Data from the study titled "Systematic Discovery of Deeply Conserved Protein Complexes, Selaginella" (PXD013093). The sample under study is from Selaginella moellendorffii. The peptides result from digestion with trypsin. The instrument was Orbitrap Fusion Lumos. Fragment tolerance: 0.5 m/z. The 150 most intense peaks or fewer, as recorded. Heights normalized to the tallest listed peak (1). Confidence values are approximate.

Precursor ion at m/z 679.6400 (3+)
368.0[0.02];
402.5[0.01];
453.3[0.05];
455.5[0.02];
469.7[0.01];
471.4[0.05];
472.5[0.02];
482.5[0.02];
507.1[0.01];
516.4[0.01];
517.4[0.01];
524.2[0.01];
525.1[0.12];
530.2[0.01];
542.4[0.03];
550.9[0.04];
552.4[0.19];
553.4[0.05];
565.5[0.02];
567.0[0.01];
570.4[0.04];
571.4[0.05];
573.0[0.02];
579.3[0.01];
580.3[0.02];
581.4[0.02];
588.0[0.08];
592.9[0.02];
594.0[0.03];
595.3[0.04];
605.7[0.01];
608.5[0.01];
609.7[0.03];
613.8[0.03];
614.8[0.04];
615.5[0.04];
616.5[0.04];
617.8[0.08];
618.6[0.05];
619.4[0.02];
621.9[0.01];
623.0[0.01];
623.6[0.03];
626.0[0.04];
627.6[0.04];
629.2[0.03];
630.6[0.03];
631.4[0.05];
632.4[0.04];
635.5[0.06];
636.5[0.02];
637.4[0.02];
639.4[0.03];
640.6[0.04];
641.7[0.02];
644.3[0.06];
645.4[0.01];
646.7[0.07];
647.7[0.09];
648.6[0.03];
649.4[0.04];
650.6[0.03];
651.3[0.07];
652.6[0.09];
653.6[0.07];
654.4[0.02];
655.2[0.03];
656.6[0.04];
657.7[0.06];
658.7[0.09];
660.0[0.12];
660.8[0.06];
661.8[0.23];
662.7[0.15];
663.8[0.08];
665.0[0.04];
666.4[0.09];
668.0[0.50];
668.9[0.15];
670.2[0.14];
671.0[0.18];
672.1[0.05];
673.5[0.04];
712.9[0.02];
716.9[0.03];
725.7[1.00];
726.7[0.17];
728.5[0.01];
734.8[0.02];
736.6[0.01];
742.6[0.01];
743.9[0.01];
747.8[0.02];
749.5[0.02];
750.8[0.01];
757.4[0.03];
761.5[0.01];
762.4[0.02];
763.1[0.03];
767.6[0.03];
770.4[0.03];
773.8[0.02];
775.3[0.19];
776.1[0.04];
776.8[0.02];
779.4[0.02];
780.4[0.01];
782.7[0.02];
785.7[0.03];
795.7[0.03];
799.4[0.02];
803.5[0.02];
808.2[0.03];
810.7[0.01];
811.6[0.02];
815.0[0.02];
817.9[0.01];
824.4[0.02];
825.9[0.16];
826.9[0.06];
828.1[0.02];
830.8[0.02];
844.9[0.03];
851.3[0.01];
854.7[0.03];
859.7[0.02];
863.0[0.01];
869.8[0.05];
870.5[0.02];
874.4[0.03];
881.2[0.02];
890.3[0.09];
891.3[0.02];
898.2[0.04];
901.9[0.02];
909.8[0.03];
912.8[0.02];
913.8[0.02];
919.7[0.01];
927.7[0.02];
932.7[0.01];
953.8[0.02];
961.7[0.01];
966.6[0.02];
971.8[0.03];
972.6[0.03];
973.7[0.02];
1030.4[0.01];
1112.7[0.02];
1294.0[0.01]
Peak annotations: y9^2 at 525.1 | y10^2 at 617.8 | y12^2 at 725.7 | y14^2 at 825.9 | y15^2 at 890.3 | b7 at 803.5 | y13^2 or a7 at 775.3
Peptide call: EEETVTNWSNTHEAHPR - 0.90
Modifications: none | Formula: C85H125N27O32 | Theoretical neutral mass: 2035.8984 Da | Share of listed intensity explained: 22% | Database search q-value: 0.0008 | Residues the ladder does not order: T4-V5, T6-N7, S9-R17